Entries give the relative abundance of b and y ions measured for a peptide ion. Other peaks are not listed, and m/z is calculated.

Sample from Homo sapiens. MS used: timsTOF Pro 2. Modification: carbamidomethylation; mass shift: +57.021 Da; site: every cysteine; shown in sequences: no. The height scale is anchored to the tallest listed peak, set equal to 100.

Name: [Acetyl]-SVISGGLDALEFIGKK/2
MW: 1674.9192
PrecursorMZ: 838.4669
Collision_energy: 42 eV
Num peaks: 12
332.2292 62 y3
429.2344 58 b4
445.3133 85 y4
543.2773 34 b6
592.3817 77 y5
834.5084 73 y7
842.4254 32 b9
905.5455 59 y8
1020.5724 48 y9
1133.6565 75 y10
1190.6780 100 y11
1247.6995 100 y12

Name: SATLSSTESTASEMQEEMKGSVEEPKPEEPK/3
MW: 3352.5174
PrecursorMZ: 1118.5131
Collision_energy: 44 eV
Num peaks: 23
373.2082 33 y3
460.2402 17 b5
599.3035 68 y5
648.3199 16 b7
663.3328 64 y12^2+
777.3625 70 b8
792.9005 85 y14^2+
824.4512 67 y7
864.3945 17 b9
953.4938 30 y8
965.4422 49 b10
1051.4927 100 y18^2+
1082.5364 30 y9
1159.5299 54 y20^2+
1195.0485 58 y21^2+
1245.5724 51 y22^2+
1289.0884 43 y23^2+
1314.0704 17 b25^2+
1353.6096 14 y24^2+
1404.1335 74 y25^2+
1447.6495 14 y26^2+
1491.1655 43 y27^2+
1547.7075 67 y28^2+

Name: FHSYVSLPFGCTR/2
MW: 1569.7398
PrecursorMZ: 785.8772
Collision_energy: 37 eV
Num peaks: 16
285.1346 96 b2
372.1666 90 b3
436.1973 41 y3
493.2188 45 y4
535.2300 59 b4
634.2984 100 b5
721.3304 34 b6
737.3399 74 y6
834.4145 18 b7
850.4240 31 y7
937.4560 95 y8
1036.5244 51 y9
1078.5356 9 b9
1199.5878 18 y10
1286.6198 54 y11
1396.6354 9 b12

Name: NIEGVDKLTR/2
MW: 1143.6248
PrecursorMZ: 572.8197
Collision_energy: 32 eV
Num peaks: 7
276.1666 100 y2
389.2507 13 y3
517.3456 33 y4
632.3726 84 y5
731.4410 47 y6
788.4625 96 y7
917.5051 92 y8

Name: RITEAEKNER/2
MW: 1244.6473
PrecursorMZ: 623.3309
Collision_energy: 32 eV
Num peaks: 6
418.2045 17 y3
500.2827 56 b4
546.2994 100 y4
700.3624 92 b6
746.3792 54 y6
1071.5430 50 b9

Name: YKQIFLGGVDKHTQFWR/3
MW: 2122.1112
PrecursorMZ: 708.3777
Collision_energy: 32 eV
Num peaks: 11
292.1656 17 b2
420.2242 94 b3
508.2667 66 y3
533.3082 37 b4
608.8147 55 y9^2+
737.3729 17 y5
795.9124 45 y13^2+
852.4545 46 y14^2+
907.5036 100 b8
916.4838 46 y15^2+
1002.5268 77 y7

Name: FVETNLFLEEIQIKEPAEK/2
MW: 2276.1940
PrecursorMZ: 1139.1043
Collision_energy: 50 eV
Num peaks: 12
347.1925 100 y3
444.2453 70 y4
477.2344 48 b4
573.2878 22 y5
701.3828 42 y6
851.4298 72 b7
942.5255 52 y8
964.5139 76 b8
1055.6095 22 y9
1426.7788 70 y12
1463.7417 90 b12
1576.8257 20 b13

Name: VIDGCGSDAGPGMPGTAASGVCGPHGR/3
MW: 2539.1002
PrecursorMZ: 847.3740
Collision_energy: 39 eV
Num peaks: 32
328.1867 34 b3
342.1557 9 y6^2+
369.1993 46 y3
385.2082 20 b4
420.2007 19 y8^2+
463.7167 19 y9^2+
466.2521 61 y4
499.2353 74 y10^2+
545.2388 10 b5
585.2776 100 y12^2+
613.7884 46 y13^2+
662.3148 70 y14^2+
683.3042 19 y6
727.8350 43 y15^2+
756.3458 37 y16^2+
804.8721 40 y17^2+
833.3829 67 y18^2+
839.3941 26 y8
875.3564 28 b9
926.4149 20 y20^2+
926.4261 36 y9
932.3778 20 b10
969.9309 61 y21^2+
997.4632 9 y10
998.4417 37 y22^2+
1078.4569 38 y23^2+
1086.4520 39 b12
1106.9677 10 y24^2+
1164.4812 9 y25^2+
1217.4926 31 b13
1226.5695 10 y13
1323.6222 28 y14